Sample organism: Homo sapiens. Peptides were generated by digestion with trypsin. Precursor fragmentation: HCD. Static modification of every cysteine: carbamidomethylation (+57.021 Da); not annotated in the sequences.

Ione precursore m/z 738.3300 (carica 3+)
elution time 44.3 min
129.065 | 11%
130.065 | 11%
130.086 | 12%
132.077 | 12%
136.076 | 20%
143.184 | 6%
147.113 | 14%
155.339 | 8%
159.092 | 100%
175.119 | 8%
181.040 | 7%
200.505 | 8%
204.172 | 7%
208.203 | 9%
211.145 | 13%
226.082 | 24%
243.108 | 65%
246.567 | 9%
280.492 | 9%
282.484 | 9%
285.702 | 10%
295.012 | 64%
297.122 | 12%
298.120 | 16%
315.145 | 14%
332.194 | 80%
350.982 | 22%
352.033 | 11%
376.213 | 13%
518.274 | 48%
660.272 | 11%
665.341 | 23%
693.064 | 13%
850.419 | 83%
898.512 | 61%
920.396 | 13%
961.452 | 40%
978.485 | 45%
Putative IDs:
- NQSQGYNQWQ(deam)QGQFWGQK: very weak
- NQSQGYN(deam)QWQQGQFWGQK: very weak
- NQSQGYNQ(deam)WQQGQFWGQK: very weak
- NQSQ(deam)GYNQWQQGQFWGQK: very weak
Protein: Heterogeneous nuclear ribonucleoprotein U (HNRNPU, Q00839)
Position in protein: 797-814
Species: Homo sapiens
Fragment ions for the first candidate:
147.11  y1
332.19  y3
518.27  y4
665.34  y5
850.42  y7
978.49  y8
243.11  b2
920.40  b8
130.09  y1-NH3
961.45  y8-NH3
226.08  b2-NH3
660.27  b6-H2O
315.15  int QW
136.08  imm Y
159.09  imm W